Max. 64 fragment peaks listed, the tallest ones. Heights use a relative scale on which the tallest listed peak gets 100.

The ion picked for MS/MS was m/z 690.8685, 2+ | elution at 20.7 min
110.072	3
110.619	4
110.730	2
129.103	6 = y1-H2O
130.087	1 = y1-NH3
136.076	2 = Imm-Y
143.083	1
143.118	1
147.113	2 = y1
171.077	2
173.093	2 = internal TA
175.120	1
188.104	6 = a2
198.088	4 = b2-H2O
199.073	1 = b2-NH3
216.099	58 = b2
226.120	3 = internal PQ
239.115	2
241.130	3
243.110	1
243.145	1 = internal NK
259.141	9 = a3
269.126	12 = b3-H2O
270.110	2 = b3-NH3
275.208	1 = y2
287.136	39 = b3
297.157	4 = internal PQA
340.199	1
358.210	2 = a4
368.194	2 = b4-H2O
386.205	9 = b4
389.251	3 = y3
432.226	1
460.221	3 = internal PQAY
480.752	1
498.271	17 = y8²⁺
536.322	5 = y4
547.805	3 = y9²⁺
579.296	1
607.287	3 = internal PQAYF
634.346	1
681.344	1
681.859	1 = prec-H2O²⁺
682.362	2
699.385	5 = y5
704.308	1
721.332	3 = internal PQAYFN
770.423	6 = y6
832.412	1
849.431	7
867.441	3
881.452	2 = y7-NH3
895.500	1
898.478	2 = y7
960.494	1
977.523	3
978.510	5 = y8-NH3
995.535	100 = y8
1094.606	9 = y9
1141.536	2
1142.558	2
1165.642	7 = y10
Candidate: NTAVPQAYFNKK
Reliability: confident, 99%
Also possible: none close
Modifications: none | Elemental formula: C63H97N17O18 | Error: +2.0 ppm | Explained intensity: 87% | Cleavages seen: 10 of 11 | Protein: Tryptophan synthase beta chain (trpB, A0A1M6HEH4) | Position in protein: 114-125 | Peptide ends: one end was not made by the enzyme | Residues the ladder does not order: N1-T2

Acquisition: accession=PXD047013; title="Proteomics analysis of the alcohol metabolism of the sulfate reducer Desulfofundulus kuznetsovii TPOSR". Sample: Desulfofundulus sp. TPOSR. The sample: strain: TPOSR (DSM 110707); genome: GCF_011393055.1; material: cells; treatment: lactate (20 mM) as electron donor; time: mid-exponential phase. Digestion protease: trypsin. Recorded with HCD fragmentation (instrument: Orbitrap Exploris 480).